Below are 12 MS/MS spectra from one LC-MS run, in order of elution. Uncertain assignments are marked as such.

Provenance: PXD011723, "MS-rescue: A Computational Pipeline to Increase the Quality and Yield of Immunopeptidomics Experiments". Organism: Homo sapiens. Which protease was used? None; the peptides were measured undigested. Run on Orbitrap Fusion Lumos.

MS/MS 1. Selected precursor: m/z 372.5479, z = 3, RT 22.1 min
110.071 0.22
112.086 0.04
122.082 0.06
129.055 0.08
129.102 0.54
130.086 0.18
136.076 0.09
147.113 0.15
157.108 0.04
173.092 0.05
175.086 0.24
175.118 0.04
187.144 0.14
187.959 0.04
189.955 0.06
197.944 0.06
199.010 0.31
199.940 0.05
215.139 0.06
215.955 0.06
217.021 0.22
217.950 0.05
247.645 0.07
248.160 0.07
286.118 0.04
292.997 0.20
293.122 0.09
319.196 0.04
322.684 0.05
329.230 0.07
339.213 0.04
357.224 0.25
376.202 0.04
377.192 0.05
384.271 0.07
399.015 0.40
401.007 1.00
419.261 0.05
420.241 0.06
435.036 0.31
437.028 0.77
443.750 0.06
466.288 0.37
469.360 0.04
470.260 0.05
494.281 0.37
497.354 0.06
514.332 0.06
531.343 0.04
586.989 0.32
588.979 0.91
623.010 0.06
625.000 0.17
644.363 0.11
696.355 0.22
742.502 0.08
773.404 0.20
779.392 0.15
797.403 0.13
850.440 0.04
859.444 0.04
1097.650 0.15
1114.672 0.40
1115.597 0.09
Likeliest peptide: KTLEHRGFK (confidence 90%)
Elemental formula: C50H82N16O13 | Residues the ladder does not order: K1-T2, H5-F8
Peaks accounted for:
110.071 0.22 immonium H
112.086 0.04 immonium R-17
122.082 0.06 ?
129.055 0.08 ?
129.102 0.54 y1-18
130.086 0.18 y1-17
136.076 0.09 ?
147.113 0.15 y1
157.108 0.04 ?
173.092 0.05 ?
175.086 0.24 ?
175.118 0.04 ?
187.144 0.14 ?
187.959 0.04 ?
189.955 0.06 ?
197.944 0.06 ?
199.010 0.31 ?
199.940 0.05 ?
215.139 0.06 ?
215.955 0.06 ?
217.021 0.22 ?
217.950 0.05 ?
247.645 0.07 ?
248.160 0.07 ?
286.118 0.04 ?
292.997 0.20 ?
293.122 0.09 ?
319.196 0.04 ?
322.684 0.05 y5(2+)
329.230 0.07 ?
339.213 0.04 ?
357.224 0.25 ?
376.202 0.04 ?
377.192 0.05 ?
384.271 0.07 ?
399.015 0.40 ?
401.007 1.00 ?
419.261 0.05 ?
420.241 0.06 ?
435.036 0.31 ?
437.028 0.77 ?
443.750 0.06 y7(2+)
466.288 0.37 ?
469.360 0.04 ?
470.260 0.05 ?
494.281 0.37 ?
497.354 0.06 ?
514.332 0.06 ?
531.343 0.04 ?
586.989 0.32 ?
588.979 0.91 ?
623.010 0.06 ?
625.000 0.17 ?
644.363 0.11 y5
696.355 0.22 ?
742.502 0.08 ?
773.404 0.20 y6
779.392 0.15 ?
797.403 0.13 ?
850.440 0.04 ?
859.444 0.04 ?
1097.650 0.15 ?
1114.672 0.40 ?
1115.597 0.09 ?

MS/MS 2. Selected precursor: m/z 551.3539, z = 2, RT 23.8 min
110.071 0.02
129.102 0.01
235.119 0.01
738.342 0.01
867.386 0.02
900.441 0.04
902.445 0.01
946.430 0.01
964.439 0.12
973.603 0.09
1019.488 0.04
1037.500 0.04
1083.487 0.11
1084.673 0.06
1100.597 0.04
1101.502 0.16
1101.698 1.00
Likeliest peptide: RVHPRPLVK (confidence 60%) / something else (confidence 40%)
Peaks accounted for:
110.071 0.02 immonium H
129.102 0.01 y1-18
235.119 0.01 ?
738.342 0.01 ?
867.386 0.02 ?
900.441 0.04 ?
902.445 0.01 ?
946.430 0.01 ?
964.439 0.12 ?
973.603 0.09 ?
1019.488 0.04 ?
1037.500 0.04 ?
1083.487 0.11 ?
1084.673 0.06 ?
1100.597 0.04 ?
1101.502 0.16 ?
1101.698 1.00 parent

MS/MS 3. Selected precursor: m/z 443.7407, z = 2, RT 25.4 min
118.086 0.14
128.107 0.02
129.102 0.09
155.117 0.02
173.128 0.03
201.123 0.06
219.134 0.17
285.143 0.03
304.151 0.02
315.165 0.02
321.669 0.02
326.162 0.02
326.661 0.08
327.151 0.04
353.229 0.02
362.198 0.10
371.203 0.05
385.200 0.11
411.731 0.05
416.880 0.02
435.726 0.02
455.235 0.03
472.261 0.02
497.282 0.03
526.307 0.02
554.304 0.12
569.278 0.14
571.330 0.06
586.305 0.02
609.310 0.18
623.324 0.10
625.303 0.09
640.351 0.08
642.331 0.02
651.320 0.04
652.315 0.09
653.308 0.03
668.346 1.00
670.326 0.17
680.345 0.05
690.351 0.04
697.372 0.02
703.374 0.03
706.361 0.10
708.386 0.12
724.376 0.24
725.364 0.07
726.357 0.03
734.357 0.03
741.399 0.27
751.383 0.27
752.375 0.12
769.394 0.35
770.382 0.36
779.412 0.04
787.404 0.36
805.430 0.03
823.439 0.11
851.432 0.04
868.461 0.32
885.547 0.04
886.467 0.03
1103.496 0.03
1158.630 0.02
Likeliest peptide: VPRGSGNTV (confidence 99%)
Elemental formula: C36H63N13O13 | Residues the ladder does not order: G4-S5
Peaks accounted for:
118.086 0.14 y1
128.107 0.02 ?
129.102 0.09 ?
155.117 0.02 ?
173.128 0.03 ?
201.123 0.06 y2-18
219.134 0.17 y2
285.143 0.03 ?
304.151 0.02 ?
315.165 0.02 y3-18
321.669 0.02 ?
326.162 0.02 b7-17(2+)
326.661 0.08 ?
327.151 0.04 ?
353.229 0.02 b3
362.198 0.10 ?
371.203 0.05 ?
385.200 0.11 b8(2+)
411.731 0.05 ?
416.880 0.02 ?
435.726 0.02 ?
455.235 0.03 int PRGSG
472.261 0.02 ?
497.282 0.03 b5
526.307 0.02 a6
554.304 0.12 b6
569.278 0.14 int PRGSGN
571.330 0.06 ?
586.305 0.02 ?
609.310 0.18 ?
623.324 0.10 ?
625.303 0.09 ?
640.351 0.08 a7
642.331 0.02 ?
651.320 0.04 b7-17
652.315 0.09 ?
653.308 0.03 ?
668.346 1.00 b7
670.326 0.17 ?
680.345 0.05 ?
690.351 0.04 y7
697.372 0.02 ?
703.374 0.03 ?
706.361 0.10 ?
708.386 0.12 ?
724.376 0.24 ?
725.364 0.07 ?
726.357 0.03 ?
734.357 0.03 ?
741.399 0.27 a8
751.383 0.27 b8-18
752.375 0.12 ?
769.394 0.35 b8
770.382 0.36 y8-17
779.412 0.04 ?
787.404 0.36 y8
805.430 0.03 ?
823.439 0.11 ?
851.432 0.04 ?
868.461 0.32 ?
885.547 0.04 ?
886.467 0.03 parent
1103.496 0.03 ?
1158.630 0.02 ?

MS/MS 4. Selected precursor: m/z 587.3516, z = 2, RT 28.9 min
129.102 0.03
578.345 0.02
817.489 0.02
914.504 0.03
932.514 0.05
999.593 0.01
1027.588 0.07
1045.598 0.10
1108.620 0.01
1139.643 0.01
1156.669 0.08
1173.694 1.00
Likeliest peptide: KLDNSRSILK (confidence 99%)
Elemental formula: C50H92N16O16 | Residues the ladder does not order: N4-I8
Peaks accounted for:
129.102 0.03 y1-18
578.345 0.02 parent-18(2+)
817.489 0.02 y7
914.504 0.03 b8
932.514 0.05 y8
999.593 0.01 a9
1027.588 0.07 b9
1045.598 0.10 y9
1108.620 0.01 ?
1139.643 0.01 ?
1156.669 0.08 ?
1173.694 1.00 parent

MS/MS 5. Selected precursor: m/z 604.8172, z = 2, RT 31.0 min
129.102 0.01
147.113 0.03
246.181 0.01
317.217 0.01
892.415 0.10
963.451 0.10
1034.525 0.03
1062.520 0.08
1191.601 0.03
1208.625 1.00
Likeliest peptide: RIYGESADAVK (confidence 90%)
Elemental formula: C52H85N15O18 | Residues the ladder does not order: R1-D8
Peaks accounted for:
129.102 0.01 y1-18
147.113 0.03 y1
246.181 0.01 y2
317.217 0.01 y3
892.415 0.10 b8
963.451 0.10 b9
1034.525 0.03 a10
1062.520 0.08 b10
1191.601 0.03 ?
1208.625 1.00 parent

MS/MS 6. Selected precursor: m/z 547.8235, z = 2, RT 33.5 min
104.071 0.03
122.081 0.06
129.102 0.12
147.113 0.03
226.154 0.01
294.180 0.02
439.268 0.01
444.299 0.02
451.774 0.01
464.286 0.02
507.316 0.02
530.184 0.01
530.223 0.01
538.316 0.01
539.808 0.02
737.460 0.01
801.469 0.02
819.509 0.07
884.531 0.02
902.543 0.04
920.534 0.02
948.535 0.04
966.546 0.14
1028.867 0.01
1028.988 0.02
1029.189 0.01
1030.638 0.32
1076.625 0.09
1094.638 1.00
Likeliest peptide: KM(ox)GGIKGLFK (confidence 90%)
Elemental formula: C50H87N13O12S | Residues the ladder does not order: G3-K6, G7-L8
Peaks accounted for:
104.071 0.03 ?
122.081 0.06 ?
129.102 0.12 y1-18
147.113 0.03 y1
226.154 0.01 ?
294.180 0.02 y2
439.268 0.01 b5-64
444.299 0.02 ?
451.774 0.01 ?
464.286 0.02 y4
507.316 0.02 ?
530.184 0.01 ?
530.223 0.01 ?
538.316 0.01 ?
539.808 0.02 ?
737.460 0.01 ?
801.469 0.02 b8
819.509 0.07 y8
884.531 0.02 b9-64
902.543 0.04 y9-64
920.534 0.02 a9
948.535 0.04 b9
966.546 0.14 y9
1028.867 0.01 ?
1028.988 0.02 ?
1029.189 0.01 ?
1030.638 0.32 ?
1076.625 0.09 ?
1094.638 1.00 parent

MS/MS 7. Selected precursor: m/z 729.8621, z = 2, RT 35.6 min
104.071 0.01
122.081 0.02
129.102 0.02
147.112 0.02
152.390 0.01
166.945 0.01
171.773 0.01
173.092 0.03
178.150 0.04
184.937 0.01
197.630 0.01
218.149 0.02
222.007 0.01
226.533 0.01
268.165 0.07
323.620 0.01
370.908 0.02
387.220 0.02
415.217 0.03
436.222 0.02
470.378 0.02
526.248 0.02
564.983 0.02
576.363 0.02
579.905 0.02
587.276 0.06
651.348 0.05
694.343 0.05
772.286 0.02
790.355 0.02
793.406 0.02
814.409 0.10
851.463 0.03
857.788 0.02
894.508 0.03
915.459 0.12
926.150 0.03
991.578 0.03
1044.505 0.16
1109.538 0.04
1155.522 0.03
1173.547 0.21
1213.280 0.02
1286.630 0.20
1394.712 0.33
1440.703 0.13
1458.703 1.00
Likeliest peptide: ATIEETYSKAM(ox)AK (confidence 99%)
Elemental formula: C62H103N15O23S | Residues the ladder does not order: S8-K9, A10-M11
Peaks accounted for:
104.071 0.01 ?
122.081 0.02 ?
129.102 0.02 y1-18
147.112 0.02 y1
152.390 0.01 ?
166.945 0.01 ?
171.773 0.01 ?
173.092 0.03 b2
178.150 0.04 ?
184.937 0.01 ?
197.630 0.01 ?
218.149 0.02 y2
222.007 0.01 ?
226.533 0.01 ?
268.165 0.07 b3-18
323.620 0.01 ?
370.908 0.02 ?
387.220 0.02 ?
415.217 0.03 b4
436.222 0.02 y4
470.378 0.02 ?
526.248 0.02 b5-18
564.983 0.02 ?
576.363 0.02 ?
579.905 0.02 ?
587.276 0.06 y10(2+)
651.348 0.05 y6
694.343 0.05 y12(2+)
772.286 0.02 ?
790.355 0.02 b7-18
793.406 0.02 ?
814.409 0.10 y7
851.463 0.03 y8-64
857.788 0.02 ?
894.508 0.03 ?
915.459 0.12 y8
926.150 0.03 ?
991.578 0.03 ?
1044.505 0.16 y9
1109.538 0.04 y10-64
1155.522 0.03 y10-18
1173.547 0.21 y10
1213.280 0.02 ?
1286.630 0.20 y11
1394.712 0.33 ?
1440.703 0.13 ?
1458.703 1.00 parent

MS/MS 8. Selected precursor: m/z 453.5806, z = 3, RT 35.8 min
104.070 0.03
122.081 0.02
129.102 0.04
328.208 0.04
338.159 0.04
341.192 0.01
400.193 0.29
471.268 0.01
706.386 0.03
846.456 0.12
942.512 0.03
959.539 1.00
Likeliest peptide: RQDPRSPSRFL (confidence 60%) / something else (confidence 40%)
Peaks accounted for:
104.070 0.03 ?
122.081 0.02 ?
129.102 0.04 ?
328.208 0.04 ?
338.159 0.04 ?
341.192 0.01 int PRS
400.193 0.29 b3
471.268 0.01 y8-18(2+)
706.386 0.03 y6
846.456 0.12 ?
942.512 0.03 y8-17
959.539 1.00 y8

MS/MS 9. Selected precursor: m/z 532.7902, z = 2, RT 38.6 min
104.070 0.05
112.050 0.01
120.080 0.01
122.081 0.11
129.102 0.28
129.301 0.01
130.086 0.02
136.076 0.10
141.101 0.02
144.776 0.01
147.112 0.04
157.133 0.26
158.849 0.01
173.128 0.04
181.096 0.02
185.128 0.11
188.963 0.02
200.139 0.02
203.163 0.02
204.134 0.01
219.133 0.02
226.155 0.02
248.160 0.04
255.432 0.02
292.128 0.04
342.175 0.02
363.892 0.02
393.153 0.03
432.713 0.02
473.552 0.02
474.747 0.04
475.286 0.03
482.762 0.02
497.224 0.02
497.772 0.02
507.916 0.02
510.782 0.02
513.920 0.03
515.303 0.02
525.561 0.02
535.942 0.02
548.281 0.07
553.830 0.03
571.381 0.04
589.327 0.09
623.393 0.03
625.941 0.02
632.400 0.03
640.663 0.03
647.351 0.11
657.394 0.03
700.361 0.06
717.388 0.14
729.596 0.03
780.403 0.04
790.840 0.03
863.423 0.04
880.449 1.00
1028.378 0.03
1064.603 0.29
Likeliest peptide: AIYQNNLTK (confidence 99%)
Elemental formula: C47H77N13O15 | Residues the ladder does not order: A1-I2, N6-L7
Peaks accounted for:
104.070 0.05 ?
112.050 0.01 ?
120.080 0.01 ?
122.081 0.11 ?
129.102 0.28 y1-18
129.301 0.01 ?
130.086 0.02 y1-17
136.076 0.10 immonium Y
141.101 0.02 ?
144.776 0.01 ?
147.112 0.04 y1
157.133 0.26 a2
158.849 0.01 ?
173.128 0.04 ?
181.096 0.02 ?
185.128 0.11 b2
188.963 0.02 ?
200.139 0.02 ?
203.163 0.02 ?
204.134 0.01 ?
219.133 0.02 ?
226.155 0.02 ?
248.160 0.04 y2
255.432 0.02 ?
292.128 0.04 int YQ
342.175 0.02 int NNL
363.892 0.02 ?
393.153 0.03 ?
432.713 0.02 ?
473.552 0.02 ?
474.747 0.04 ?
475.286 0.03 y4
482.762 0.02 ?
497.224 0.02 ?
497.772 0.02 ?
507.916 0.02 ?
510.782 0.02 ?
513.920 0.03 ?
515.303 0.02 ?
525.561 0.02 ?
535.942 0.02 ?
548.281 0.07 ?
553.830 0.03 ?
571.381 0.04 ?
589.327 0.09 y5
623.393 0.03 ?
625.941 0.02 ?
632.400 0.03 ?
640.663 0.03 ?
647.351 0.11 ?
657.394 0.03 ?
700.361 0.06 y6-17
717.388 0.14 y6
729.596 0.03 ?
780.403 0.04 ?
790.840 0.03 ?
863.423 0.04 y7-17
880.449 1.00 y7
1028.378 0.03 ?
1064.603 0.29 ?

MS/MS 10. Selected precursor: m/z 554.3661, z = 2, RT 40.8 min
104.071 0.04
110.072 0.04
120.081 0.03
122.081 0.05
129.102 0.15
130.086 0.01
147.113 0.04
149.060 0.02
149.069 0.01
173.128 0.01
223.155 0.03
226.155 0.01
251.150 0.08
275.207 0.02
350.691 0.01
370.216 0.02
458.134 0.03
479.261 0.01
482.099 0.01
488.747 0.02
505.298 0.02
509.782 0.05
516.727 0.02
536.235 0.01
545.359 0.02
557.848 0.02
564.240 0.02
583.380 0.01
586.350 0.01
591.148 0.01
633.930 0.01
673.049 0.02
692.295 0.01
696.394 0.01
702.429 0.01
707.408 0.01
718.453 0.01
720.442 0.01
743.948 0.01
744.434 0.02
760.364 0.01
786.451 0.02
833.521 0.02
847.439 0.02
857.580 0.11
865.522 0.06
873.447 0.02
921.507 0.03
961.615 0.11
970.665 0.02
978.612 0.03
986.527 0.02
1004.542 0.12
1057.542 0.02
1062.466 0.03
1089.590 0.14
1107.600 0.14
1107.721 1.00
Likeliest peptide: HLLDKILKK (confidence 99%)
Elemental formula: C52H94N14O12 | Residues the ladder does not order: L3-D4, K5-I6
Peaks accounted for:
104.071 0.04 ?
110.072 0.04 immonium H
120.081 0.03 ?
122.081 0.05 ?
129.102 0.15 y1-18
130.086 0.01 y1-17
147.113 0.04 y1
149.060 0.02 ?
149.069 0.01 ?
173.128 0.01 ?
223.155 0.03 a2
226.155 0.01 ?
251.150 0.08 b2
275.207 0.02 y2
350.691 0.01 ?
370.216 0.02 ?
458.134 0.03 ?
479.261 0.01 b4
482.099 0.01 ?
488.747 0.02 ?
505.298 0.02 ?
509.782 0.05 ?
516.727 0.02 ?
536.235 0.01 ?
545.359 0.02 parent-18(2+)
557.848 0.02 ?
564.240 0.02 ?
583.380 0.01 ?
586.350 0.01 ?
591.148 0.01 ?
633.930 0.01 ?
673.049 0.02 ?
692.295 0.01 ?
696.394 0.01 ?
702.429 0.01 b6-18
707.408 0.01 ?
718.453 0.01 ?
720.442 0.01 b6
743.948 0.01 ?
744.434 0.02 ?
760.364 0.01 ?
786.451 0.02 ?
833.521 0.02 b7
847.439 0.02 ?
857.580 0.11 y7
865.522 0.06 ?
873.447 0.02 ?
921.507 0.03 ?
961.615 0.11 b8
970.665 0.02 y8
978.612 0.03 ?
986.527 0.02 ?
1004.542 0.12 ?
1057.542 0.02 ?
1062.466 0.03 ?
1089.590 0.14 ?
1107.600 0.14 ?
1107.721 1.00 parent

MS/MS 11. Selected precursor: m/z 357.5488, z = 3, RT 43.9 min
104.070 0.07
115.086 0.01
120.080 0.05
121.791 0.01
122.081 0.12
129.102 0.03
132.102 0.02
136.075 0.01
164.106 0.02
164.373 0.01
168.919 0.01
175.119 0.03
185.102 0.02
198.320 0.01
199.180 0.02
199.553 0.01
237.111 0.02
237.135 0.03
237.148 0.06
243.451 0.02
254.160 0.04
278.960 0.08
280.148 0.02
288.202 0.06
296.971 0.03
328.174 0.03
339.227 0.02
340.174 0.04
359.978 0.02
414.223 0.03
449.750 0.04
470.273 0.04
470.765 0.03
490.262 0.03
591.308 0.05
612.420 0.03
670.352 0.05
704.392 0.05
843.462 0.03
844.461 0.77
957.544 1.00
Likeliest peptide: IPRITSDRL (confidence 90%) / PRITSDRLL (confidence 10%)
Elemental formula: C46H83N15O14 | Residues the ladder does not order: P2-R3, S6-D7
Peaks accounted for, assuming the first:
104.070 0.07 ?
115.086 0.01 ?
120.080 0.05 ?
121.791 0.01 ?
122.081 0.12 ?
129.102 0.03 ?
132.102 0.02 y1
136.075 0.01 ?
164.106 0.02 ?
164.373 0.01 ?
168.919 0.01 ?
175.119 0.03 b3-18(2+)
185.102 0.02 ?
198.320 0.01 ?
199.180 0.02 ?
199.553 0.01 ?
237.111 0.02 ?
237.135 0.03 ?
237.148 0.06 ?
243.451 0.02 ?
254.160 0.04 int PR
278.960 0.08 ?
280.148 0.02 ?
288.202 0.06 y2
296.971 0.03 ?
328.174 0.03 ?
339.227 0.02 ?
340.174 0.04 ?
359.978 0.02 ?
414.223 0.03 ?
449.750 0.04 ?
470.273 0.04 b8(2+)
470.765 0.03 y8-17(2+)
490.262 0.03 y4
591.308 0.05 y5
612.420 0.03 ?
670.352 0.05 int PRITSD
704.392 0.05 y6
843.462 0.03 y7-17
844.461 0.77 ?
957.544 1.00 y8

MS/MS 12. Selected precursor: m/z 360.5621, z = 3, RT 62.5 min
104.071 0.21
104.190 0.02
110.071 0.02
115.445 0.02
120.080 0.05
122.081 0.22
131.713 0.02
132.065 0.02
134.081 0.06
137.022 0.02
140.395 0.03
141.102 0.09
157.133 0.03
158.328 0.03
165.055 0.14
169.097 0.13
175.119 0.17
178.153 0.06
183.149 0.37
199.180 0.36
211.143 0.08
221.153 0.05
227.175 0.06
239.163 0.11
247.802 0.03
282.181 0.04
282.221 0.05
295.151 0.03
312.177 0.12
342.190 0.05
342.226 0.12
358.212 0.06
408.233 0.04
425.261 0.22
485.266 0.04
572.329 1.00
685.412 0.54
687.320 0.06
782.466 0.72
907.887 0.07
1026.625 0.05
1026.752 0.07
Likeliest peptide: LIAPIFLHR (confidence 99%)
Elemental formula: C53H86N14O10 | Residues the ladder does not order: none
Peaks accounted for:
104.071 0.21 ?
104.190 0.02 ?
110.071 0.02 immonium H
115.445 0.02 ?
120.080 0.05 immonium F
122.081 0.22 ?
131.713 0.02 ?
132.065 0.02 ?
134.081 0.06 ?
137.022 0.02 ?
140.395 0.03 ?
141.102 0.09 int AP-28
157.133 0.03 ?
158.328 0.03 ?
165.055 0.14 ?
169.097 0.13 int AP
175.119 0.17 y1
178.153 0.06 ?
183.149 0.37 int PI-28
199.180 0.36 a2
211.143 0.08 int PI
221.153 0.05 ?
227.175 0.06 b2
239.163 0.11 ?
247.802 0.03 ?
282.181 0.04 int IAP
282.221 0.05 ?
295.151 0.03 y2-17
312.177 0.12 y2
342.190 0.05 ?
342.226 0.12 ?
358.212 0.06 int PIF
408.233 0.04 y3-17
425.261 0.22 y3
485.266 0.04 ?
572.329 1.00 y4
685.412 0.54 y5
687.320 0.06 ?
782.466 0.72 y6
907.887 0.07 ?
1026.625 0.05 ?
1026.752 0.07 ?